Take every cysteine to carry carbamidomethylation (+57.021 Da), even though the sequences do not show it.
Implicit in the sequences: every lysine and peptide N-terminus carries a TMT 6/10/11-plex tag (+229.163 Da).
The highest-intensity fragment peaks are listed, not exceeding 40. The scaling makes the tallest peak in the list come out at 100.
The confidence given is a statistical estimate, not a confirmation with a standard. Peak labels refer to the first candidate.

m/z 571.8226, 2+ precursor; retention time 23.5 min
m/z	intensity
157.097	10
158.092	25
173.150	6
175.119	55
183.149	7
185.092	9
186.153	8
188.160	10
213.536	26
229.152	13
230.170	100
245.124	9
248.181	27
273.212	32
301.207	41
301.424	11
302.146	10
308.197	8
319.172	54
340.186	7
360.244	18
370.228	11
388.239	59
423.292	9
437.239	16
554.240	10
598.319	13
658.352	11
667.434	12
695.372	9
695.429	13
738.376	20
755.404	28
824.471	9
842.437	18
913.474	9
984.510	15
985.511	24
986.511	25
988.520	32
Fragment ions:
175.119 y1 +R
319.172 y3 +GS
658.352 y6 +PLE
755.404 y7 +P
842.437 y8 +S
301.207 b1 +A
388.239 b2 +S
695.429 b5 +PPL
824.471 b6 +E
158.092 y1-NH3
245.124 y2-NH3
302.146 y3-NH3
738.376 y7-NH3
370.228 b2-H2O
273.212 a1
360.244 a2
667.434 a5
157.097 int. SP-CO
185.092 int. SP
308.197 int. PPL
340.186 int. PLE
437.239 int. PPLE
230.170 intact tag
Assignment: ASPPLEGSR - high
Modifications: only the fixed ones; Monoisotopic mass: 1141.6294 Da; Precursor mass error: +1.1 ppm; Matched intensity: 69%; Bond coverage: 6 of 8; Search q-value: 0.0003

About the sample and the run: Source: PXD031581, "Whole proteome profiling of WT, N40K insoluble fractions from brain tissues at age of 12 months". The sample was prepared from Mus musculus. Sample conditions: run type: fraction series; material: hippocampus; time: 12 months of age; extract: RIPA-insoluble fraction (8 M urea, 2% SDS); tmt mix: wild type and N40K transgenic; fraction: 29. The peptides result from digestion with trypsin. Instrument and fragmentation method: Q Exactive HF, HCD.